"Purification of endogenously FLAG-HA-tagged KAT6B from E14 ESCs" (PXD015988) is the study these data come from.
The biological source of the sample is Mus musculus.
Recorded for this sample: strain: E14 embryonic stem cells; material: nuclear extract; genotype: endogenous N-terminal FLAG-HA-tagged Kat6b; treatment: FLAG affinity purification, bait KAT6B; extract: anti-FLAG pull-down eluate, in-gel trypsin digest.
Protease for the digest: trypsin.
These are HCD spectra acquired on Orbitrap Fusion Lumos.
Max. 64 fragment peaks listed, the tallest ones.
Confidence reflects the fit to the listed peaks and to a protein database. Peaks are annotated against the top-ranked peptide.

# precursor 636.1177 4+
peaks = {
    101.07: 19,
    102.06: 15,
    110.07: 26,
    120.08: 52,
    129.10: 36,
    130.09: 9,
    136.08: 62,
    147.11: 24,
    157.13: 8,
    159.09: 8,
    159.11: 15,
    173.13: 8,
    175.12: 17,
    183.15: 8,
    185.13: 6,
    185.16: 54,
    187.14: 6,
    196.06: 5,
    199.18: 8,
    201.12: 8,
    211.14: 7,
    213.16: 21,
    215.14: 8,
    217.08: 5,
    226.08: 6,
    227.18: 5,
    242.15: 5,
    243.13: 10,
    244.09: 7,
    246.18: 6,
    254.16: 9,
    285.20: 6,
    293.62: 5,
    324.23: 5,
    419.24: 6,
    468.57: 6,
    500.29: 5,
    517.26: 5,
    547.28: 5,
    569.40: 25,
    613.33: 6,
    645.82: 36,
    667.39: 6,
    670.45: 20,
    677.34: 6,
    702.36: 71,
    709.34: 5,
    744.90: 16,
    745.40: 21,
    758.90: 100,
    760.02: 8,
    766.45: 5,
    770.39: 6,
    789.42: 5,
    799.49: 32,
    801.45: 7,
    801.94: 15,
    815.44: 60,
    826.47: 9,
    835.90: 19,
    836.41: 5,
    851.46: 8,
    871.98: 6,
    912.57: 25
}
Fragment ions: 147.11 = y1+ | 246.18 = y2+ | 569.40 = y5+ | 285.20 = y5++ | 670.45 = y6+ | 799.49 = y7+ | 912.57 = y8+ | 254.16 = b2+ | 645.82 = b11++ | 702.36 = b12++ | 468.57 = b12+++ | 758.90 = b13++ | 815.44 = b14++ | 871.98 = b15++ | 129.10 = y1-H2O+ | 130.09 = y1-NH3+ | 183.15 = PL-CO internal | 185.16 = IV-CO internal | 199.18 = LL-CO internal | 211.14 = PL internal | 213.16 = IV internal | 215.14 = EL-CO internal | 217.08 = SE internal | 227.18 = LL internal | 243.13 = EL internal | 324.23 = PLI internal | 101.07 = imm(Q) | 102.06 = imm(E) | 110.07 = imm(H)
Putative peptide: RPHQNTSRPSELLLLETPLIVK (prob. 0.90)
Modifications: none; Chemical formula: C113H193N33O33; Error: -0.8 ppm; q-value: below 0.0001; From protein: Protein ELYS (Ahctf1, Q8CJF7); Location: 1159-1180; Order not fixed by the main ion series: R1-P2, H3-E11, P18-I20